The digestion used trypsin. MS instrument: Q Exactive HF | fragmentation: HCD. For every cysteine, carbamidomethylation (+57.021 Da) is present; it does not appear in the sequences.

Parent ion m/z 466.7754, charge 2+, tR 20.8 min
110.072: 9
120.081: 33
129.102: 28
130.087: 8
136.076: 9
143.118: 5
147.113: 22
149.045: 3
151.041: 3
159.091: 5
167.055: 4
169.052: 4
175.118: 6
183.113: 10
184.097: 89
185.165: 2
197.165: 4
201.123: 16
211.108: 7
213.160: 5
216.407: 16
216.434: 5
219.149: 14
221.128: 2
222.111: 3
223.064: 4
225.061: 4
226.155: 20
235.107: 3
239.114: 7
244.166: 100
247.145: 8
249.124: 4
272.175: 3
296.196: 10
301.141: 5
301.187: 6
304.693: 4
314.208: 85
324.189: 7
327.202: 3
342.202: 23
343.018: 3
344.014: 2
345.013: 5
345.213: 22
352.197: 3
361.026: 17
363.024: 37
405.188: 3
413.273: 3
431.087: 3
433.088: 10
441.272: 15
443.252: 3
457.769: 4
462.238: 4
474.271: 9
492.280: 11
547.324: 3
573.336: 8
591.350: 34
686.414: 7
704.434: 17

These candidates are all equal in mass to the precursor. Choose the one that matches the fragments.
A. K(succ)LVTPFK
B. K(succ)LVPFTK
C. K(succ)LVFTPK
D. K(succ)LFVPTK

The answer is C, K(succ)LVFTPK. Looking at matched b and y ions, we get 6 for A, 6 for B, 8 for C and 5 for D.

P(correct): 90%
Fragment annotation: y1 (147.113) | y2 (244.166) | y3 (345.213) | y4 (492.280) | y5 (591.350) | y6 (704.434) | b2 (342.202) | b3 (441.272) | y1-18 (129.102) | y1-17 (130.087) | y2-18 (226.155) | y3-18 (327.202) | y4-18 (474.271) | y5-18 (573.336) | b2-18 (324.189) | a1 (201.123) | a2 (314.208) | a3 (413.273) | prec-18^2 (457.769) | int(LV-28) (185.165) | int(LV) (213.160) | int(VF-28) (219.149) | int(FT-28) (221.128) | int(VF) (247.145) | int(FT) (249.124) | imm. F (120.081)